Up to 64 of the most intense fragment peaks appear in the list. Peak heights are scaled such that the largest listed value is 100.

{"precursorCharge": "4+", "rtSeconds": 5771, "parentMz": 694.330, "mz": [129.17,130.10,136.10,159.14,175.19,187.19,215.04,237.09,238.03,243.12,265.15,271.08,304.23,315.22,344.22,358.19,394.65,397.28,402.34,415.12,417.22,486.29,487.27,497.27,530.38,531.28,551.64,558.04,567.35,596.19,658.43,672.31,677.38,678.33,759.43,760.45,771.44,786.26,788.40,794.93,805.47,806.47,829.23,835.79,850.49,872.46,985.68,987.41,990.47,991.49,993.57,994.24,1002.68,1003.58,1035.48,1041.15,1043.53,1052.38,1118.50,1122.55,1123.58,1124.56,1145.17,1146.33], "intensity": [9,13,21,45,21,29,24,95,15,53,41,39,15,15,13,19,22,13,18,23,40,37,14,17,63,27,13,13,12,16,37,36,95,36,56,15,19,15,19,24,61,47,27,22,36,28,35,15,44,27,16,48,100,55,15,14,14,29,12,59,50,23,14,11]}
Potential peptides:
#1 (+42.01)-VESGAWVGYEHHDFQGQQFILER, probability 90%
Modified residues: acetylation on the N-terminus
Molecular formula: C126H176N34O38
Monoisotopic mass: 2773.2885 Da
Share of listed intensity explained: 51%
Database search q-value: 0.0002
From protein: Crystallin, beta A1, like 1 (cryba1l1, A0A8M1N5I8)
Location: 61-83
Species: Danio rerio
Observed mass: 2773.291 Da
Assigned peaks: 136.10 imm Y | 159.14 imm W | 175.19 y1 | 243.12 a2 | 271.08 b2 | 304.23 y2 | 358.19 b3 | 415.12 b4 | 417.22 y3 | 486.29 b5 | 487.27 b5 iso1 | 530.38 y4 | 531.28 y4 iso1 | 672.31 b6 | 677.38 y5 | 678.33 y5 iso1 | 759.43 y12++ | 771.44 b7 | 788.40 y6-NH3 | 805.47 y6 | 985.68 b17++ | 990.47 y8 | 993.57 y16-H2O++ | 1002.68 y16++ | 1052.38 y17++ | 1118.50 y9 | 1145.17 y18++

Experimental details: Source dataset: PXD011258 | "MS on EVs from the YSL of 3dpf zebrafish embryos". The sample was obtained from Danio rerio. Recorded for this sample: material: extracellular vesicles. Proteins were digested with trypsin. How were the spectra acquired? On LTQ Orbitrap, using HCD. Fragment tolerance: 0.5 m/z.